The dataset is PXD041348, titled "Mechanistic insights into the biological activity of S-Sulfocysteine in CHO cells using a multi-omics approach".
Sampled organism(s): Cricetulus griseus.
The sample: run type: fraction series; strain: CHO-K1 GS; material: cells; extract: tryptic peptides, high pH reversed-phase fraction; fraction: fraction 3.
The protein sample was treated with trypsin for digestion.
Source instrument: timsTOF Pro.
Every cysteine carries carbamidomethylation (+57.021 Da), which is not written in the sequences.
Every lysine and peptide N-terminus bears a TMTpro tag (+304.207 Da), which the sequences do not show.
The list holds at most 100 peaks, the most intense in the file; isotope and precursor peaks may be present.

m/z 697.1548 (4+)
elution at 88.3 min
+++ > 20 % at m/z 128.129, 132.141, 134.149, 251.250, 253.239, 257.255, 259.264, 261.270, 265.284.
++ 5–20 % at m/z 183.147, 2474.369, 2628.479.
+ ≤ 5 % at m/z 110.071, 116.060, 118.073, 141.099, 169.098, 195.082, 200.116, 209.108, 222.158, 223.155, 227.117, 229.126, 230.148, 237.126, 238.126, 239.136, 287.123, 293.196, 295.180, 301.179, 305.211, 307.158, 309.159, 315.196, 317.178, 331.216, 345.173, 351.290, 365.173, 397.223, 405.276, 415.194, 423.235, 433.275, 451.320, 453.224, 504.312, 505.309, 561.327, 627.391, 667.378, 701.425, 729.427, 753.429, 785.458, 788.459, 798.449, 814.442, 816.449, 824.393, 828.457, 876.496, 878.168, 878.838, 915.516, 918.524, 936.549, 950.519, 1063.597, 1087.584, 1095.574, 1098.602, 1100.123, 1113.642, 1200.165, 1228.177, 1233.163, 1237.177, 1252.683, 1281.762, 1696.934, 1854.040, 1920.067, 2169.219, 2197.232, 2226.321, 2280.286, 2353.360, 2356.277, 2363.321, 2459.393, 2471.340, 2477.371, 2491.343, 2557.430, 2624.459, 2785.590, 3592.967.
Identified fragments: 128.129 = reporter ion; 132.141 = reporter ion; 134.149 = reporter ion; 405.276 = a1; 433.275 = b1; 451.320 = y1; 504.312 = b2; 561.327 = b3; 701.425 = a5; 729.427 = b5; 788.459 = a6; 798.449 = b6-H2O; 816.449 = b6; 915.516 = b7; 1281.762 = b10; 1854.040 = y10-NH3; 2353.360 = y16
Candidate: QAGPASVPLRSEEEFKK
Confidence in the match: fairly high
Formula: C106[13C]21H208N26[15N]6O36 | Precursor mass error: -2.0 ppm | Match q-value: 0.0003